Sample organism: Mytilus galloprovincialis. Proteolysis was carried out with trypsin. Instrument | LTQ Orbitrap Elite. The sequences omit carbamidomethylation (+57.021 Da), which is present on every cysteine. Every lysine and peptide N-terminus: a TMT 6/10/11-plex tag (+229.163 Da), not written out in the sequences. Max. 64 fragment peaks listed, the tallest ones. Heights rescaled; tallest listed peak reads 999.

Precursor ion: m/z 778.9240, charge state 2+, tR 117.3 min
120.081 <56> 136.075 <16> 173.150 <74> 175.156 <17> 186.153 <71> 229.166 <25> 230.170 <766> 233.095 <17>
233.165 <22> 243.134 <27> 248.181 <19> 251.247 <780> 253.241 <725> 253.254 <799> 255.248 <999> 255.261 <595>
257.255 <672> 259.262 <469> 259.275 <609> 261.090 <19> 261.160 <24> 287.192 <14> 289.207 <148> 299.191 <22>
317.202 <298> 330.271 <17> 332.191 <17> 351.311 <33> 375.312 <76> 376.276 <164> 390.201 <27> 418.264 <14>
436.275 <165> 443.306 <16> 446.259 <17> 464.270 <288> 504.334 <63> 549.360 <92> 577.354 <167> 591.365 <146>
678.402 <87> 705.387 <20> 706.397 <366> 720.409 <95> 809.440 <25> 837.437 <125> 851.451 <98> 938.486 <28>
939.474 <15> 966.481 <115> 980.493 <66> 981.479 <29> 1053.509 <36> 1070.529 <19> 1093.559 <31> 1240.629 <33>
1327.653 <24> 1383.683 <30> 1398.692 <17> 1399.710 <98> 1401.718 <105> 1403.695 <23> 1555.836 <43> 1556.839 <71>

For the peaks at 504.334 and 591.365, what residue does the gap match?
Here the gap is 87.031, a match for serine (S) with its residue mass of 87.032.

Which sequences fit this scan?
SFLEMESQK
Confidence in the match: 99%

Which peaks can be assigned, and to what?
230.17 [whole tag], 706.40 [b4+], 317.20 [b1+], 464.27 [b2+], 577.35 [b3+], 436.28 [a2+], 376.28 [y1+], 289.21 [a1+], 591.37 [y3+], 837.44 [b5+], 966.48 [b6+], 851.45 [y5+], 720.41 [y4+], 549.36 [a3+], 678.40 [a4+], 1556.84 [precursor+], 980.49 [y6+], 504.33 [y2+], 120.08 [immonium F], 1053.51 [b7+], 938.49 [a6+], 390.20 [int. FLE], 809.44 [a5+], 446.26 [b2-H2O+]

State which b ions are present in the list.
b1, b2, b3, b4, b5, b6 and b7.

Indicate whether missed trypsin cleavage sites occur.
No site was missed.